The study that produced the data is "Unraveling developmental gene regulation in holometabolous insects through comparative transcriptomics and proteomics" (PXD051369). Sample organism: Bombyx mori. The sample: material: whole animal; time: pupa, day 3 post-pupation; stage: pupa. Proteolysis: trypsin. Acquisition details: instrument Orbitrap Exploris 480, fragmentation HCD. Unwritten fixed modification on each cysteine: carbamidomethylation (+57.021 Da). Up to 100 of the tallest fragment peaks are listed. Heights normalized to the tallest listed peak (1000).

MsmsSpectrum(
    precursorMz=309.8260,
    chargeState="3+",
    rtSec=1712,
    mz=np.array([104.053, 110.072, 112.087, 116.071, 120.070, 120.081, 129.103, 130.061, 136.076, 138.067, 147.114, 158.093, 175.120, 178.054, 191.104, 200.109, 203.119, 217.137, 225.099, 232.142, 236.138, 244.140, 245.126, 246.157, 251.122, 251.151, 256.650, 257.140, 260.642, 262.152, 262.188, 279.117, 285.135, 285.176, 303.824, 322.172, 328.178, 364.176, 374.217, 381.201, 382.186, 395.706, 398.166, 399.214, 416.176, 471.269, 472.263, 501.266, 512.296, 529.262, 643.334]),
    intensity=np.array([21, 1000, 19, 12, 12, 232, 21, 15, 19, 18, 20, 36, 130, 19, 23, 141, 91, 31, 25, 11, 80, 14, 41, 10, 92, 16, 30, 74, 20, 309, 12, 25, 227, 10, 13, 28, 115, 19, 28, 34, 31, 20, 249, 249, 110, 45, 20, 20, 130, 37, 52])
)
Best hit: HFMIHSR, probability 99%
Formula: C41H62N14O9S | Theoretical neutral mass: 926.4545 Da | Error: +1.8 ppm | Explained intensity: 85% | Bond coverage: 6 of 6 | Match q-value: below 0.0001 | Order not shown by the fragments: none
Assignments: 175.120 y1, 262.152 y2, 399.214 y3, 200.109 y3++, 512.296 y4, 256.650 y4++, 643.334 y5, 322.172 y5++, 395.706 y6++, 285.135 b2, 416.176 b3, 529.262 b4, 158.093 y1-NH3, 244.140 y2-H2O, 245.126 y2-NH3, 381.201 y3-H2O, 382.186 y3-NH3, 191.104 y3-H2O++, 398.166 b3-H2O, 257.140 a2, 501.266 a4, 303.824 p-H2O+++, 225.099 int HS, 251.122 int FM-CO, 251.151 int IH, 279.117 int FM, 104.053 M immonium, 110.072 H immonium, 112.087 R-NH3 immonium, 120.081 F immonium